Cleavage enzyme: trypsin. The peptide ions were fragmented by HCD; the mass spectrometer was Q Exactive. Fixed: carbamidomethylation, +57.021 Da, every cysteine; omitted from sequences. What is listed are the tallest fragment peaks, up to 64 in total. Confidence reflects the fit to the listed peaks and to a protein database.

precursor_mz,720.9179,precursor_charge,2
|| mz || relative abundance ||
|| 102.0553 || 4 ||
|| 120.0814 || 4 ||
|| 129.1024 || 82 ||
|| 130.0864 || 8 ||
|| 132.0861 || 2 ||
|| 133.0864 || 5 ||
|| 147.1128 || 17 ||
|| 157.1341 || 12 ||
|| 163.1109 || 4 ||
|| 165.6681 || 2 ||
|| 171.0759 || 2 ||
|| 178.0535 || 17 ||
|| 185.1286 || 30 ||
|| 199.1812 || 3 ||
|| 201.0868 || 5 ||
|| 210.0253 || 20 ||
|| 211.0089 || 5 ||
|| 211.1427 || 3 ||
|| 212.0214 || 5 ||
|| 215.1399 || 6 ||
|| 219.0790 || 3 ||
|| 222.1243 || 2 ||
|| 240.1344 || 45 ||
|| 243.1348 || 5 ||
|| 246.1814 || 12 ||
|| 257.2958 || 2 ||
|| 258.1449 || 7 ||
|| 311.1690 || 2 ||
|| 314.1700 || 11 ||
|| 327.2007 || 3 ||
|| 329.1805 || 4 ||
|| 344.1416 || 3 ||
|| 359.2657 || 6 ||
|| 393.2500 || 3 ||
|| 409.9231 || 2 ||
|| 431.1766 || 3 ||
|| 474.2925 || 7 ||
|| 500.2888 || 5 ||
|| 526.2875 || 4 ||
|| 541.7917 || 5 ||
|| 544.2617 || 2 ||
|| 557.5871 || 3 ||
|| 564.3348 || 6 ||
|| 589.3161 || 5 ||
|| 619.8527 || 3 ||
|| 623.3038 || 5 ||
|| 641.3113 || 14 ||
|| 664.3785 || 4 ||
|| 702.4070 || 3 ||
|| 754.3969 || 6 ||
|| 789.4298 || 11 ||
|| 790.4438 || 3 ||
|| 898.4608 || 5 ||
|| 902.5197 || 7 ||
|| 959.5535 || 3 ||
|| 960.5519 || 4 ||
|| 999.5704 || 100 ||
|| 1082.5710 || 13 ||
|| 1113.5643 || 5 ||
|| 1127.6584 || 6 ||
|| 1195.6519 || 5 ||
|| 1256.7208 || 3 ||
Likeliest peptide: IAEKPLSIDDIVK
Assignment confidence: very high, 99%
Other contenders: -
Modifications: none
Calculated mass: 1439.8235 Da
Mass error: -1.6 ppm
Intensity explained: 77%
Cleavages seen: 12 of 12
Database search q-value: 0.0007
Termini: one end was not made by the enzyme
Annotation: y1 (147.1128) | y2 (246.1814) | y3 (359.2657) | y4 (474.2925) | y5 (589.3161) | y6 (702.4070) | y7 (789.4298) | y8 (902.5197) | y9 (999.5704) | y9^2+ (500.2888) | y10 (1127.6584) | y10^2+ (564.3348) | y11 (1256.7208) | y12^2+ (664.3785) | b2 (185.1286) | b3 (314.1700) | b10 (1082.5710) | b10^2+ (541.7917) | b11 (1195.6519) | y1-H2O (129.1024) | y1-NH3 (130.0864) | y11-H2O^2+ (619.8527) | a2 (157.1341) | int. AE (201.0868) | int. PL (211.1427) | int. EK-H2O (240.1344) | int. EK (258.1449) | int. AEK-H2O (311.1690) | int. AEK (329.1805) | int. SIDD (431.1766) | int. PLSID (526.2875) | int. PLSIDD (641.3113) | Imm-E (102.0553)